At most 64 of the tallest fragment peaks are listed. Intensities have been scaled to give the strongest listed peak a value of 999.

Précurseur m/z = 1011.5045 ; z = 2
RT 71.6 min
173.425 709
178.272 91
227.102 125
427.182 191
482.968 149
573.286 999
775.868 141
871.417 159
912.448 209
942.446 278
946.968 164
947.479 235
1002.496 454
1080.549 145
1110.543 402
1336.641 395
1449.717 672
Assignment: EVREVEEAPAPEIPEAEK
Assignment confidence: probable, 90%
Mods: none
Calculated mass: 2020.9953 Da
Cleavages seen: 6 of 17
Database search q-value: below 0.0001
Species: [Clostridium] asparagiforme
Neutral mass: 2020.994 Da
Order taken from the database: V2-E7, P9-A10, P11-E12, P14-K18
Matched peaks: 227.102 -> int(PE) | 427.182 -> int(EEAP) | 573.286 -> y5 | 871.417 -> b7 | 942.446 -> b8 | 946.968 -> y17(2+) | 1002.496 -> p-H2O(2+) | 1080.549 -> y10 | 1110.543 -> b10 | 1336.641 -> b12 | 1449.717 -> b13

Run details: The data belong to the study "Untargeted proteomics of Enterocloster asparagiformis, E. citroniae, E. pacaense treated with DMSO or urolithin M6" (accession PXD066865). Sample conditions: material: cell lysate; treatment: vehicle (DMSO); time: 4 h. Digestion protease: trypsin. Analysis was carried out on Orbitrap Fusion.